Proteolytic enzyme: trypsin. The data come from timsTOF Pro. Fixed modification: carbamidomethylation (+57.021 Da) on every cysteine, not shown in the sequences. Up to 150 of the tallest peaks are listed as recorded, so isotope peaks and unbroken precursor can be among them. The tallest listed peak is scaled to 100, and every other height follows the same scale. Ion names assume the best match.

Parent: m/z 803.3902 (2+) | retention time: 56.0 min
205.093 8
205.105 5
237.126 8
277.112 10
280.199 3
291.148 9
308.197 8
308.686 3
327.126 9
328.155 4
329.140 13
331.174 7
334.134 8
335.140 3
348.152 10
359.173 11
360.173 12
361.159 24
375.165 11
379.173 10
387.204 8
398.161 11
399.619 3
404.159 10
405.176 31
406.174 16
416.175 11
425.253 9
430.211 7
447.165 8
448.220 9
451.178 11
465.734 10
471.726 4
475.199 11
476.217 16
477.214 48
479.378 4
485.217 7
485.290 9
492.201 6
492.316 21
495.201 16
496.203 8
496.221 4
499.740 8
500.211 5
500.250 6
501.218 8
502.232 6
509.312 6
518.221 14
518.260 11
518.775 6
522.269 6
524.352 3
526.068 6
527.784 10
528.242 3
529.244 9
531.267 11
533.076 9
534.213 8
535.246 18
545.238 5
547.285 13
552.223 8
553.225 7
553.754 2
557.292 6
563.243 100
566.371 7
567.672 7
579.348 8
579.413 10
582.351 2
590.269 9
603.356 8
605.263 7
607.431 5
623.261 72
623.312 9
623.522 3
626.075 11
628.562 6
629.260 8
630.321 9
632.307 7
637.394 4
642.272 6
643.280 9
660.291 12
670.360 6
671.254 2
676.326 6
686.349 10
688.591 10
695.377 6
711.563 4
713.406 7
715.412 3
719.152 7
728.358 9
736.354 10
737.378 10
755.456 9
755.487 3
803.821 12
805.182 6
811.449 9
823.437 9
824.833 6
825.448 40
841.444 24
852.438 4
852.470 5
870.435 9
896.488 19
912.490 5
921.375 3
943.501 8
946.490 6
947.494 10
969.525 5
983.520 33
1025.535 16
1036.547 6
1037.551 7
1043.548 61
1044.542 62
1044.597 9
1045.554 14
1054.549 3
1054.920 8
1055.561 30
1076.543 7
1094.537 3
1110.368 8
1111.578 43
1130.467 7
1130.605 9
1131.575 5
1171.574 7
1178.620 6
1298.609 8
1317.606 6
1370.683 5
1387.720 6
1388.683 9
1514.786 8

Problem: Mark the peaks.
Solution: y4 at 495.201; y5 at 552.223; y6 at 623.261; y7 at 736.354; y9 at 946.490; y10 at 1043.548; b4 at 405.176; b5 at 476.217; b6 at 563.243; b7 at 660.291; b9 at 870.435; b10 at 983.520; b11 at 1054.549; b12 at 1111.578; y5-H2O at 534.213; y6-H2O at 605.263; y10-H2O at 1025.535; y13-H2O at 1298.609; b6-H2O at 545.238; b9-H2O at 852.438; b11-H2O at 1036.547; a5 at 448.220; a6 at 535.246; a7 at 632.307; int(PPL) at 308.197; int(FEA) at 348.152; int(PPLLA) at 492.316; y4 isotope at 496.203; b11-H2O isotope at 1037.551

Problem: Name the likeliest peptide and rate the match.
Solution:
1. AAFDASPPLLAGFEAE, 99%

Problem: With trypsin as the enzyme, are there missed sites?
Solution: Zero.